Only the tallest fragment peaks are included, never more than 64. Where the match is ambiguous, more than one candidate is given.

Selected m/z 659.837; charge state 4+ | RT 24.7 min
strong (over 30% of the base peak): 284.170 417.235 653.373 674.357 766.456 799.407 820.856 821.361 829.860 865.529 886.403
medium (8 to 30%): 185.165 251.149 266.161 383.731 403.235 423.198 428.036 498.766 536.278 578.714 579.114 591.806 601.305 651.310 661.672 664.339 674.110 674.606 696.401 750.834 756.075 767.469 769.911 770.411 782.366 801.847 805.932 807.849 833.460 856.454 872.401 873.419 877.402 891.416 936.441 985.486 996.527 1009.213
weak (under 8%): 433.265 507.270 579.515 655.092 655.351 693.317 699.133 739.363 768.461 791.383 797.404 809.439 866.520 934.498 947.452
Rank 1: GDLHIDMHHTVEDTGIVLGQAIHK
Match confidence: high
Mods: none; Calculated monoisotopic mass: 2635.3177 Da; Intensity explained: 43%; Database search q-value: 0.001; Stretches of unproven order: G1-H4, M7-E12, T14-G15, G19-I22, H23-K24
Explained peaks: 266.16 [y2-H2O], 284.17 [y2], 383.73 [y7++], 423.20 [b4], 433.27 [y8++], 536.28 [b5], 651.31 [b6], 653.37 [y6], 693.32 [b12++], 750.83 [b13++], 766.46 [y7], 820.86 [b15-H2O++], 821.36 [b15-H2O++ iso1], 829.86 [b15++], 865.53 [y8], 877.40 [b16-H2O++], 886.40 [b16++]

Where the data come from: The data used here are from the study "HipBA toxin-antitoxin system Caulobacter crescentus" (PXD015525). Sample source (organism): Caulobacter vibrioides NA1000. Conditions of this sample: strain: NA1000; material: cells; genotype: wild type; time: exponential phase; medium: PYE; extract: SCX fraction, IMAC phosphopeptide enrichment. Proteins were proteolysed with trypsin. Recorded with HCD fragmentation (instrument: Q Exactive).